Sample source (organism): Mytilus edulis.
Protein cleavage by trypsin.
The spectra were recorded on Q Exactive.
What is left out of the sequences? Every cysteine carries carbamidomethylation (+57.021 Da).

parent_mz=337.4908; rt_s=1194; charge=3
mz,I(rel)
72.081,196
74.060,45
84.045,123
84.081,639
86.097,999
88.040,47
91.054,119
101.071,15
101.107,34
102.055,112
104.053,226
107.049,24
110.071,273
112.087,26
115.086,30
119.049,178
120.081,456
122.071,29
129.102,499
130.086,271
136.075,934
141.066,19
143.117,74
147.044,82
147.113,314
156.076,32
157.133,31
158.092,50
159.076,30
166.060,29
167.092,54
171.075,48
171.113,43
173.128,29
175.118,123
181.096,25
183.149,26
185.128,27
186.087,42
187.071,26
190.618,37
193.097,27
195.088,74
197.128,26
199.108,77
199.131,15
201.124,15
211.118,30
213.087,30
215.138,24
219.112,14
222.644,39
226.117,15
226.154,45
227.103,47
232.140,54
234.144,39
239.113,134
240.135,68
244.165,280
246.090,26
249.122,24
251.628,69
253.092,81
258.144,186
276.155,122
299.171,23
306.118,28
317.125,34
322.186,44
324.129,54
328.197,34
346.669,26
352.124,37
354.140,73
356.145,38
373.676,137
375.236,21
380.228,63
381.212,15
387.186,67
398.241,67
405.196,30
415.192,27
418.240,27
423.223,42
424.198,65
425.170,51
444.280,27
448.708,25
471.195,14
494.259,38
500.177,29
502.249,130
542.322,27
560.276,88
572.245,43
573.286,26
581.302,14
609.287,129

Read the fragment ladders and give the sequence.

Precursor: m/z 337.4908; charge: 3+; neutral mass: 1009.451 Da.

y series | from C-terminus | start H2O + H+ (19.018):
y1 147.113: +128.095 = K
y2 276.155: +129.042 = E
y3 423.223: +147.068 = F
y4 494.259: +71.036 = A
y5 609.287: +115.028 = D
Step from the final y ion to the whole peptide (MH+): 401.17 = a gap (residues unknown)

Sequence with mass gaps: (401.17 Da)DAFEK.

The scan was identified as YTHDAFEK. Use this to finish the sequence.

401.17 Da is YTH, whose residues add up to 401.170.
Calculated mass 1009.451 Da; observed 1009.451 Da.

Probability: 0.99
Annotation: 136.075 [imm Y]; 84.081 [imm K-NH3]; 129.102 [y1-H2O]; 120.081 [imm F]; 147.113 [y1]; 110.071 [imm H]; 130.086 [y1-NH3]; 258.144 [y2-H2O]; 373.676 [y6++]; 609.287 [y5]; 84.045 [imm E-H2O]; 276.155 [y2]; 102.055 [imm E]; 354.140 [internal THD]; 424.198 [y7++]; 324.129 [internal HDA]; 88.040 [imm D]; 74.060 [y1++]; 423.223 [y3]; 494.259 [y4]; 101.107 [imm K]; 415.192 [y7-H2O++]; 471.195 [internal HDAF]